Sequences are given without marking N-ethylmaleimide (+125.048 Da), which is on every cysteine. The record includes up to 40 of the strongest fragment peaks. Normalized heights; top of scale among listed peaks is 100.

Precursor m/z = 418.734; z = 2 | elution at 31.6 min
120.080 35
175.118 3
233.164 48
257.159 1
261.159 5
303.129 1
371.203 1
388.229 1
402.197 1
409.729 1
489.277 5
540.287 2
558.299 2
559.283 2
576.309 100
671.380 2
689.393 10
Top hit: FISTNVR
Probability correct: 99%
Theoretical neutral mass: 835.4552 Da; Matched intensity: 99%; Backbone bonds with an ion: 5 of 6; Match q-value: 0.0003; Residues whose order the peaks leave open: N5-V6
Fragment ions: y1 (175.118) | y3 (388.229) | y4 (489.277) | y5 (576.309) | y6 (689.393) | b2 (261.159) | y2-NH3 (257.159) | y3-NH3 (371.203) | y5-H2O (558.299) | y5-NH3 (559.283) | y6-H2O (671.380) | a2 (233.164) | p-H2O++ (409.729) | internal STN (303.129) | internal STNV (402.197) | F immonium (120.080)

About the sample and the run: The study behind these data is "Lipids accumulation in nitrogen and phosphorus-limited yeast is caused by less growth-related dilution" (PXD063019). The study's record names Yarrowia lipolytica and Rhodotorula toruloides. Experimental condition: strain: IFO0880; material: cells; method: label-free data-dependent acquisition, Orbitrap Fusion Lumos. Digestion of the proteins employed trypsin. The peptide ions were fragmented by HCD.